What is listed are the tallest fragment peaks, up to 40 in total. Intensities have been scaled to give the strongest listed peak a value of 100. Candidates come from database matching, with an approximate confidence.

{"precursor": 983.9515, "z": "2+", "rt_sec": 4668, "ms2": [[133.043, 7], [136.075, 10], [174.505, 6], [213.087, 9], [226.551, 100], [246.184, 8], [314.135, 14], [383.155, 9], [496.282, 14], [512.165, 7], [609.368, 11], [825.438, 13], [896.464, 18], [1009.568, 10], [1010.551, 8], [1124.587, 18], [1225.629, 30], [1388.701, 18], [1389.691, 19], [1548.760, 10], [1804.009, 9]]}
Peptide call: ETTSC[+57.0215]YTDLASELSYVK
Confidence in the match: secure, 99%
Modifications: carbamidomethylation on C5; Monoisotopic mass: 1965.8877 Da; Precursor mass error: +0.4 ppm; Share of listed intensity explained: 52%; Bonds covered: 9 of 16; Protein: cellulase (FOMPIDRAFT_100175, S8EE09); Neutral mass: 1965.888 Da; Cleavage: one end was not made by the enzyme
Annotation: y11 at 1225.629, y8 at 896.464, y10 at 1124.587, y12 at 1388.701, y4 at 496.282, b3-H2O at 314.135, y7 at 825.438, y5 at 609.368, y9 at 1009.568, imm(Y) at 136.075, b2-H2O at 213.087, y2 at 246.184, imm(C(cam)) at 133.043

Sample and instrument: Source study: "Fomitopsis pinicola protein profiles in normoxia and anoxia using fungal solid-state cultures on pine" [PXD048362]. This one is from Fomitopsis pinicola. Peptides were generated by digestion with trypsin. Acquisition was done on Orbitrap Exploris 480.